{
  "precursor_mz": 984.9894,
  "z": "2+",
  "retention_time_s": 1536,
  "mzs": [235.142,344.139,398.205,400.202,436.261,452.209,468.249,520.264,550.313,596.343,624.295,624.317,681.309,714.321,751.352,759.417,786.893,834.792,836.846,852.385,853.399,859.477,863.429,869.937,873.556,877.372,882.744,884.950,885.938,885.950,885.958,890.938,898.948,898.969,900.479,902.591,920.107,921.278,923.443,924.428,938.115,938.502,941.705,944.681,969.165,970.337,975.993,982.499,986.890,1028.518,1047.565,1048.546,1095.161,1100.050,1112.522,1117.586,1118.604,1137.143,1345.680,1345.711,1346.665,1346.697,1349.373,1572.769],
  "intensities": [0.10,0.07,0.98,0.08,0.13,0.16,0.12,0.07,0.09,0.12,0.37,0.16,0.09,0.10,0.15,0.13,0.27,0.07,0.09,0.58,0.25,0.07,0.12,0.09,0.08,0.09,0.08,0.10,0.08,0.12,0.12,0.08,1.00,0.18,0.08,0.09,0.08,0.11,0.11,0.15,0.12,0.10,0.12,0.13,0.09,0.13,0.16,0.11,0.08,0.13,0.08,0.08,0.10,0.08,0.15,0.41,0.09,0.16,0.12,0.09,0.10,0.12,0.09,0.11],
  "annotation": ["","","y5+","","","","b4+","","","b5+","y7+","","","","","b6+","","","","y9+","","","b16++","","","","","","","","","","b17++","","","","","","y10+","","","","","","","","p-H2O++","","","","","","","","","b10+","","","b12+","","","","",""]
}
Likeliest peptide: LPQEKYVTSAPMPEPGAPG
Confidence in the match: very high, 99%
Could also be: none
Mods: none
Molecular formula: C88H137N21O28S
Calculated monoisotopic mass: 1967.9663 Da
Backbone bonds with an ion: 9 of 18
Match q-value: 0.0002
Organism: Mus musculus

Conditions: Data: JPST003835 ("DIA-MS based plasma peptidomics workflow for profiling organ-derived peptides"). The sample was sourced from Mus musculus. Sample conditions: material: kidney; extract: endogenous peptide extract. The analysis was done without digesting the sample with a protease. MS/MS acquired on timsTOF HT.